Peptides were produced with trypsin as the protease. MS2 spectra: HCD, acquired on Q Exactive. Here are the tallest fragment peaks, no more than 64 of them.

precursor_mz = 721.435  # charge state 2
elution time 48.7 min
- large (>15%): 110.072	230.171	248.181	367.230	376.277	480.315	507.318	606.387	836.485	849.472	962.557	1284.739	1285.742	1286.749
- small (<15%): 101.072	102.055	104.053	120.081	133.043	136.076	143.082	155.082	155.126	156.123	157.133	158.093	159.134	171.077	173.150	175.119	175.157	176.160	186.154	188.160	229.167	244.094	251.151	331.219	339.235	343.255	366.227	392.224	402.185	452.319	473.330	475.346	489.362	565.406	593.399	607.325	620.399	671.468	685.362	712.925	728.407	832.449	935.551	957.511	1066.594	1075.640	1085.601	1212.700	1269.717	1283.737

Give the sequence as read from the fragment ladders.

Charge 2+ and m/z 721.435 put the neutral mass of the precursor at 1440.855 Da.

y series, C-terminal residue first, counted from water plus a proton (19.018):
y1 376.277: +357.259 = K(+229.16)
y2 507.318: +131.041 = M
y3 606.387: +99.069 = V
y5 849.472: +243.085 = a gap that could be D + Q, or E + N, or G + W
y6 962.557: +113.085 = L/I
y7 1075.640: +113.083 = L/I
Remaining mass between the last y ion and MH+: 366.22 = H with the terminal +229.16

b ladder from the N-terminus, baseline proton = 1.007:
b1 367.230: +366.223 = H with the terminal +229.16
b2 480.315: +113.085 = L/I
b3 593.399: +113.084 = L/I
b5 836.485: +243.086 = a gap that could be D + Q, or E + N, or G + W
b6 935.551: +99.066 = V
b7 1066.594: +131.043 = M
Spacing between the final b ion and MH+ minus water: 357.26 = K(+229.16)

These singly charged ions give only part of the sequence: (tmt)-HLL(243.086 Da)VMK(tmt). Read L as L or I.

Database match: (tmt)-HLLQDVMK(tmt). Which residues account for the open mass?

Gap 243.086 -> QD (243.086)
Its calculated mass is 1440.853 Da, and the precursor gives 1440.855.

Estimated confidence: very strong
Marked peaks: 101.072 Q immonium; 104.053 M immonium; 110.072 H immonium; 230.171 tag ion; 244.094 int. QD; 339.235 a1; 367.230 b1; 376.277 y1; 452.319 a2; 480.315 b2; 507.318 y2; 565.406 a3; 593.399 b3; 606.387 y3; 712.925 p-NH3++; 832.449 y5-NH3; 836.485 b5; 849.472 y5; 935.551 b6; 962.557 y6; 1066.594 b7; 1075.640 y7